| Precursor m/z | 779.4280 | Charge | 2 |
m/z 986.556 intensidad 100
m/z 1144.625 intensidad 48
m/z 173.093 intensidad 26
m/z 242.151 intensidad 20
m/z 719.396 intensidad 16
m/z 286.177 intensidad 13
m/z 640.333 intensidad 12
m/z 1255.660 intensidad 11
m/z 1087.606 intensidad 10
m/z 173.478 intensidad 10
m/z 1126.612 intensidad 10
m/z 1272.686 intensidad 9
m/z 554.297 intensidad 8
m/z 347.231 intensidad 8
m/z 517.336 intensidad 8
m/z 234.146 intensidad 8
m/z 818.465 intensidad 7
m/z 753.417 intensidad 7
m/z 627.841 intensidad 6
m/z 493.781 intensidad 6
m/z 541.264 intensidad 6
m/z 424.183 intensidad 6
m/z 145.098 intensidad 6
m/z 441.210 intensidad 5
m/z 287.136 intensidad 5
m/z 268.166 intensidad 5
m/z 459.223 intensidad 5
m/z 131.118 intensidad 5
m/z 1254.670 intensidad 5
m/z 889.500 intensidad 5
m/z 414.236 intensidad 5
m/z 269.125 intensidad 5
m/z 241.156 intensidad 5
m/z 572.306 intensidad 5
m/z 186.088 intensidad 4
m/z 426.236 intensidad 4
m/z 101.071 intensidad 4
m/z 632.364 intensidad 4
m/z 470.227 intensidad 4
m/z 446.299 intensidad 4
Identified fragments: 234.146 = y2, 347.231 = y3, 446.299 = y4, 517.336 = y5, 632.364 = y6, 719.396 = y7, 818.465 = y8, 889.500 = y9, 986.556 = y10, 493.781 = y10(2+), 1087.606 = y11, 1144.625 = y12, 1272.686 = y13, 173.093 = b2, 286.177 = b3, 414.236 = b4, 572.306 = b6, 1126.612 = y12-H2O, 1254.670 = y13-H2O, 1255.660 = y13-NH3, 627.841 = y13-H2O(2+), 268.166 = b3-H2O, 554.297 = b6-H2O, 145.098 = a2, 186.088 = QG internal, 242.151 = IQ internal, 269.125 = QGT-H2O internal, 287.136 = QGT internal, 470.227 = PAVSD internal, 541.264 = PAVSDA internal, 101.071 = immonium Q
Top candidate: TAIQGTPAVSDAVLSK
ID confidence: secure, 99%
PTMs: none
Theoretical neutral mass: 1556.8410 Da
Error: +0.3 ppm
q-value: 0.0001
From protein: Methyl-accepting chemotaxis protein (DVU_0608, Q72EH0)
Position in protein: 138-153
Precursor neutral mass: 1556.841 Da
Order not fixed by the main ion series: T1-A2, S15-K16

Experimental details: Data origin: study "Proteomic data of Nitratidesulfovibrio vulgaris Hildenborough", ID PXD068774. The biological source of the sample is Nitratidesulfovibrio vulgaris str. Hildenborough. Experimental condition: strain: Hildenborough DSM 644; material: whole cell pellet; treatment: no sulfamethoxazole; dose: 0 µM; medium: hydrogen, acetate, sulfate; time: day 31, late stationary phase; extract: tryptic digest of crude extract. Digestion enzyme: trypsin. Precursors were fragmented using HCD; instrument: Orbitrap Fusion.